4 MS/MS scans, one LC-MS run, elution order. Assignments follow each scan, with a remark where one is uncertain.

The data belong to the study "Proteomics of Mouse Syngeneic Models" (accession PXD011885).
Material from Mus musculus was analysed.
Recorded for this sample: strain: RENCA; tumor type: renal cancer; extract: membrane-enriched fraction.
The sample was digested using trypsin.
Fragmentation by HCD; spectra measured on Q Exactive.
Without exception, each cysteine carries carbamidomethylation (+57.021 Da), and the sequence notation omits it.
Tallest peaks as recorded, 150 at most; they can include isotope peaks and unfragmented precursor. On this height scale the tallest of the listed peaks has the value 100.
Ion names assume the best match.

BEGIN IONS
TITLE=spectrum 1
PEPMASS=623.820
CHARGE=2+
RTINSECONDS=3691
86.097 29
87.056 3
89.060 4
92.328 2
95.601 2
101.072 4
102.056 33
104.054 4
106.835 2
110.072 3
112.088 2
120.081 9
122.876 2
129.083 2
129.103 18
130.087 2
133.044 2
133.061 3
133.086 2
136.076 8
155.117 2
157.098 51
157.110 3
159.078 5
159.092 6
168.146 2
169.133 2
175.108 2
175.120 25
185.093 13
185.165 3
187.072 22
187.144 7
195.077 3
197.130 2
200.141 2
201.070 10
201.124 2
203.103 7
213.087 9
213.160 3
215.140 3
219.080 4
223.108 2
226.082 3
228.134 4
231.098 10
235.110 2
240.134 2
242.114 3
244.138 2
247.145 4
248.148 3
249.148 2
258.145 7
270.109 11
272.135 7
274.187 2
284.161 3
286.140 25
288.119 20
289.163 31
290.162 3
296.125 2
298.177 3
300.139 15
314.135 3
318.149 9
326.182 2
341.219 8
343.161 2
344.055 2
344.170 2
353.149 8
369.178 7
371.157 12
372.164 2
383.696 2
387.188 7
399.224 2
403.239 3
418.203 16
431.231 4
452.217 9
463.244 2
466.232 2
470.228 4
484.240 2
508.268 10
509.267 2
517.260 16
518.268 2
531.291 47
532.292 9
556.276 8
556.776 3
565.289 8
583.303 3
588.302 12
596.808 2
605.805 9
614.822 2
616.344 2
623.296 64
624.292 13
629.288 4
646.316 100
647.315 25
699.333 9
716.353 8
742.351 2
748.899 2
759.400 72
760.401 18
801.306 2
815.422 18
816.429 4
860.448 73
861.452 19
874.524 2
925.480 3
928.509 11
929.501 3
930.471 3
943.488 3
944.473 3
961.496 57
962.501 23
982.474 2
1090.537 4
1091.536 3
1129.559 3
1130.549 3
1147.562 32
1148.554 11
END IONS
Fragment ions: 175.120 = y1 +R | 289.163 = y2 +N | 418.203 = y3 +E | 531.291 = y4 +L | 646.316 = y5 +D | 759.400 = y6 +I | 860.448 = y7 +T | 961.496 = y8 +T | 1090.537 = y9 +E | 1147.562 = y10 +G | 157.098 = b2 +VG | 286.140 = b3 +E | 387.188 = b4 +T | 716.353 = b7 +TID | 157.110 = y1-H2O | 272.135 = y2-NH3 | 629.288 = y5-NH3 | 943.488 = y8-H2O | 944.473 = y8-NH3 | 1129.559 = y10-H2O | 369.178 = b4-H2O | 470.228 = b5-H2O | 583.303 = b6-H2O | 129.103 = a2 | 258.145 = a3 | 159.078 = int(GE-CO) | 175.108 = int(TT-CO) | 185.093 = int(TT-H2O) | 187.072 = int(GE) | 187.144 = int(TI-CO) | 197.130 = int(TI-H2O) | 203.103 = int(TT) | 213.087 = int(ET-H2O) | 215.140 = int(TI) | 231.098 = int(ET) | 270.109 = int(GET-H2O) | 288.119 = int(GET) | 86.097 = imm(L/I) | 87.056 = imm(N) | 102.056 = imm(E) | 112.088 = imm(R-NH3) | 532.292 = y4 iso1 | 647.315 = y5 iso1 | 760.401 = y6 iso1 | 861.452 = y7 iso1 | 962.501 = y8 iso1 | 1091.536 = y9 iso1
Hits:
  VGETTIDLENR, probability 99%
Matched intensity: 66% | Protein match: Myoferlin (Myof, Q69ZN7)

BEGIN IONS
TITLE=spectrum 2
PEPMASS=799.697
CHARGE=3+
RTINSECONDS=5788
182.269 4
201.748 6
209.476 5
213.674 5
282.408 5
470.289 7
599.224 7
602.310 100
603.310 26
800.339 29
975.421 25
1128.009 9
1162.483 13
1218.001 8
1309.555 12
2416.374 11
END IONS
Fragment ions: 602.310 = y5 | 975.421 = y8 +EED | 1128.009 = y19++ | 1162.483 = b11 | 1309.555 = b12 +F | 603.310 = y5 iso1
Hits:
  AASGAERPDFCFLEEDPGLCR, probability 90%
Matched intensity: 68% | Protein match: Tissue factor pathway inhibitor (Tfpi, O54819)

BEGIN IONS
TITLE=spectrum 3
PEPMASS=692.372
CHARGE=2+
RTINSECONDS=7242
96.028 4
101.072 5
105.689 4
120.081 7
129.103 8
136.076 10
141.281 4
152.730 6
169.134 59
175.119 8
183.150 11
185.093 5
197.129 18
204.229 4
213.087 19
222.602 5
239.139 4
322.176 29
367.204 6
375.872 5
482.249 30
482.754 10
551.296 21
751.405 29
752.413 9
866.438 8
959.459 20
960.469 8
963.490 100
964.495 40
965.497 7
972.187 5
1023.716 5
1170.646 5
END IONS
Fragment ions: 175.119 = y1 +R | 551.296 = y5 | 751.405 = y7 +SI | 866.438 = y8 +D | 963.490 = y9 +P | 482.249 = y9++ | 322.176 = b3 +[Gln->pyro-Glu]-QLP | 367.204 = y7-H2O++ | 197.129 = a2 | 185.093 = int(PD-CO) | 213.087 = int(PD) | 101.072 = imm(Q) | 120.081 = imm(F) | 482.754 = y9++ iso1 | 752.413 = y7 iso1 | 964.495 = y9 iso1 | 965.497 = y9 iso2
Hits:
  [Gln->pyro-Glu]-QLPVPDSITGFAR, probability 99%
Matched intensity: 68% | Protein match: CDGSH iron-sulfur domain-containing protein 2 (Cisd2, Q9CQB5)

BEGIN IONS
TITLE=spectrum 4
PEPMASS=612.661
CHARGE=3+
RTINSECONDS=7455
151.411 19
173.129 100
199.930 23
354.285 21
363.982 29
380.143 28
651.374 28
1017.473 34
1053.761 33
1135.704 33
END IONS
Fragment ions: 651.374 = y5
Hits:
  NAIVNCAELVTYDLIK, probability 60%